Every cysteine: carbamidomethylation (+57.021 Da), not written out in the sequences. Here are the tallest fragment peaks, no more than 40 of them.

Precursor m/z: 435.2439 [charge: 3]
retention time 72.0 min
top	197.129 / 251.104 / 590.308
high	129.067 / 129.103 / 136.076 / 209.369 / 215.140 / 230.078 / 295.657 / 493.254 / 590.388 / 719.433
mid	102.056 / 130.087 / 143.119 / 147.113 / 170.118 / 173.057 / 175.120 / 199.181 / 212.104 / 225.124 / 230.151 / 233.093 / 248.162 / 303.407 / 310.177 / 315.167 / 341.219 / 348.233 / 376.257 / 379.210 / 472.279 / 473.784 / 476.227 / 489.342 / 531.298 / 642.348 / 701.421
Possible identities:
- EIDGGLETIKTK | 99%
Formula: C56H98N14O21; Bond coverage: 8 of 11; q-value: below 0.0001; Protein: Electron transfer flavoprotein subunit beta (Etfb, Q8MR58); Taxon: Drosophila melanogaster
Annotation: y1 147.11, y2 248.16, y3 376.26, y4 489.34, y5 590.39, y6 719.43, y9(2+) 473.78, y10(2+) 531.30, y1-H2O 129.10, y1-NH3 130.09, y2-H2O 230.15, y6-H2O 701.42, b2-H2O 225.12, a1 102.06, a2 215.14, DGG internal 230.08, ETIK internal 472.28

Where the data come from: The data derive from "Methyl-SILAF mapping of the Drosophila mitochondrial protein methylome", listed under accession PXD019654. The biological source of the sample is Drosophila melanogaster. The digestion used trypsin. Fragmented by HCD.